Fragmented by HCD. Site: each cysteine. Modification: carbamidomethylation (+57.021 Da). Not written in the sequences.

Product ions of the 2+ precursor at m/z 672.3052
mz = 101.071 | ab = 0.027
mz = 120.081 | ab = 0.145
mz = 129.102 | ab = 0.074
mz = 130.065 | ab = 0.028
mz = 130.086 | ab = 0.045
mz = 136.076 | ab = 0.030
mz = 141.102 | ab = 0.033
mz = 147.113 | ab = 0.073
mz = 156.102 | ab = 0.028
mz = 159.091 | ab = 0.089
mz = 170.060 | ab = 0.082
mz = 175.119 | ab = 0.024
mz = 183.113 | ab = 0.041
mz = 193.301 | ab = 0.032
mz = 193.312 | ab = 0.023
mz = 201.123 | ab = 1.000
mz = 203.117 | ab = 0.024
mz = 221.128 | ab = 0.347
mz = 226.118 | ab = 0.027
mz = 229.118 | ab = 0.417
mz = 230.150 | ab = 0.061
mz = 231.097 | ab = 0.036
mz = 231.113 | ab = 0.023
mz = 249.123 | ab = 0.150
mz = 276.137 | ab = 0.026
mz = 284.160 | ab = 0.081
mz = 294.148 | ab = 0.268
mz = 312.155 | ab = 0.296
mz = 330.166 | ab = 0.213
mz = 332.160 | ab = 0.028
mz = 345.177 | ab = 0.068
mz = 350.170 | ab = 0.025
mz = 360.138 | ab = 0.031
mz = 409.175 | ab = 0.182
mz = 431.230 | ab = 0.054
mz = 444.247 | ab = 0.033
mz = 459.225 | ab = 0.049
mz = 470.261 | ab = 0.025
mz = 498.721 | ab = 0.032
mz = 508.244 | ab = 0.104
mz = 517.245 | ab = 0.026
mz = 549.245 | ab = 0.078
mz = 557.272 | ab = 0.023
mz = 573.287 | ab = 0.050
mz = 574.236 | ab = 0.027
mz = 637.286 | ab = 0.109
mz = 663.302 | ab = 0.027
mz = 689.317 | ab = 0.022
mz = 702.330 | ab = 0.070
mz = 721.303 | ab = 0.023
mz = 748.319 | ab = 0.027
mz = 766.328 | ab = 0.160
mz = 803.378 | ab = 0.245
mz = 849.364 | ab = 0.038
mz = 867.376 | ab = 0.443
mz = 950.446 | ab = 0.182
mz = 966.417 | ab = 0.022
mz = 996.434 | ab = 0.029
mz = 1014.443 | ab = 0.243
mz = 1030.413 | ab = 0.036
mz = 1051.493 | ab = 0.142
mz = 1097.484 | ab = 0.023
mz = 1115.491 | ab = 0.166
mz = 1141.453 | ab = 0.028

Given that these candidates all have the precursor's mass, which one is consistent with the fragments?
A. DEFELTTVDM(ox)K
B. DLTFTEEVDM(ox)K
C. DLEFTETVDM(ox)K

Option B, DLTFTEEVDM(ox)K. Tally of matched b and y ions: 4 for A, 11 for B and 6 for C.

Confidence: 99%
Labelled peaks: y1 (147.11); y2 (294.15); y3 (409.18); y4 (508.24); y5 (637.29); y6 (766.33); y7 (867.38); y8 (1014.44); y9 (1115.49); b2 (229.12); b3 (330.17); y1-H2O (129.10); y1-NH3 (130.09); y2-CH4SO (230.15); y2-H2O (276.14); y3-CH4SO (345.18); y4-CH4SO (444.25); y5-CH4SO (573.29); y6-CH4SO (702.33); y6-H2O (748.32); y7-CH4SO (803.38); y7-H2O (849.36); y8-CH4SO (950.45); y8-H2O (996.43); y8-H2O²⁺ (498.72); y9-CH4SO (1051.49); y9-H2O (1097.48); y9-H2O²⁺ (549.25); b3-H2O (312.16); b4-H2O (459.23); b6-H2O (689.32); a2 (201.12); parent-H2O²⁺ (663.30); int. TF-CO (221.13); int. TE (231.10); int. TF-H2O (231.11); int. TF (249.12); int. TFT-H2O (332.16); int. TFT (350.17); int. TEE (360.14); imm. F (120.08)